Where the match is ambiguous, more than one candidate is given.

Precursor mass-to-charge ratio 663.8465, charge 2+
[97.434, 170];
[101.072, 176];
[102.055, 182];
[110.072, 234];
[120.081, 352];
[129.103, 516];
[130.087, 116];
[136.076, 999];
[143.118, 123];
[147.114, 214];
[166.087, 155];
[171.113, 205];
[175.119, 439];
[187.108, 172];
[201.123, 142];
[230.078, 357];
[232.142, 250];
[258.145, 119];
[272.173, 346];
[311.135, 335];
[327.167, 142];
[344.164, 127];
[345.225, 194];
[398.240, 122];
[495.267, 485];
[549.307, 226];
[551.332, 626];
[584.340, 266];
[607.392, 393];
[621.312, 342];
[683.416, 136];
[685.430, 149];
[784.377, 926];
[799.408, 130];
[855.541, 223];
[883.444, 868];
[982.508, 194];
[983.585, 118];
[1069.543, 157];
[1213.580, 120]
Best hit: LGSSVVYANFNR [0.99]
Formula: C59H91N17O18
Calculated mass: 1325.6728 Da
Precursor mass error: +4.3 ppm
Explained intensity: 44%
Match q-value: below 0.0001
Source protein: DNA polymerase epsilon catalytic subunit A (Pole, Q9WVF7)
Residues: 1858-1869
Taxon: Mus musculus
Interpreted peaks:
* 120.081 = imm(F)
* 136.076 = imm(Y)
* 143.118 = a2
* 171.113 = b2
* 175.119 = y1
* 187.108 = internal-SV
* 258.145 = b3
* 327.167 = b4-H2O
* 621.312 = y5
* 784.377 = y6
* 883.444 = y7
* 982.508 = y8
* 1069.543 = y9

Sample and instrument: Sampled organism(s): Mus musculus. The protein sample was treated with trypsin for digestion. How were the spectra acquired? On Q Exactive Plus, using HCD.